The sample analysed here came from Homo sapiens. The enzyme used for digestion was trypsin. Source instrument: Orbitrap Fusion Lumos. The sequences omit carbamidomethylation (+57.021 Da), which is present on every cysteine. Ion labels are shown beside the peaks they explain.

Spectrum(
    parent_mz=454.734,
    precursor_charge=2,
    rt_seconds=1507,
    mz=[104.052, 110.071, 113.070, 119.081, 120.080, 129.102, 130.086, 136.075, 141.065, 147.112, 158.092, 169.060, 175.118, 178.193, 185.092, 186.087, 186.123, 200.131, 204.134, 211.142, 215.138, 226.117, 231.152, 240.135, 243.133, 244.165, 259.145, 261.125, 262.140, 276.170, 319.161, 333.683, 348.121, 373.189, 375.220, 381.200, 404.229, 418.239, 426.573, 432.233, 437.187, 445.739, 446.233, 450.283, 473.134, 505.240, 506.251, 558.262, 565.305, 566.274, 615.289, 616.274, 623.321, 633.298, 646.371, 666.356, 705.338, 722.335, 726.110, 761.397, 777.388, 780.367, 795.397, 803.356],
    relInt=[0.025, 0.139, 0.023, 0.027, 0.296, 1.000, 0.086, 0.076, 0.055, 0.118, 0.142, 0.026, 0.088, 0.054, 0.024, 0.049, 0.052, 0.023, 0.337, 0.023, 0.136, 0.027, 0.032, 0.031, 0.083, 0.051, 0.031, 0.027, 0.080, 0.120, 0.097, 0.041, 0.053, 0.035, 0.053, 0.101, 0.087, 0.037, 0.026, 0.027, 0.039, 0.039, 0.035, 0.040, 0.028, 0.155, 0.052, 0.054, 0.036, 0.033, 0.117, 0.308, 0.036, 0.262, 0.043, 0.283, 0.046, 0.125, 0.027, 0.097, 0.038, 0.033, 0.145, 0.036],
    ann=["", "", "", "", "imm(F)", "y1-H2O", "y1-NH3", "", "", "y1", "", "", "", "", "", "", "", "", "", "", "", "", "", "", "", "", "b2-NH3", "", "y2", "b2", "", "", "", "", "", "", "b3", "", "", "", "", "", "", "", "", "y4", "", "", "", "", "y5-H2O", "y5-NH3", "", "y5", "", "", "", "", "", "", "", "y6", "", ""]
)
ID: KFQGWDK
Conf.: 98%
Other possibilities: none found
Mods: none
Chemical formula: C43H61N11O11
Calculated monoisotopic mass: 907.4552 Da
From protein: Receptor-type tyrosine-protein phosphatase zeta (PTPRZ1, P23471)
Peptide ends: one end was not made by the enzyme
Residues the ladder does not order: G4-W5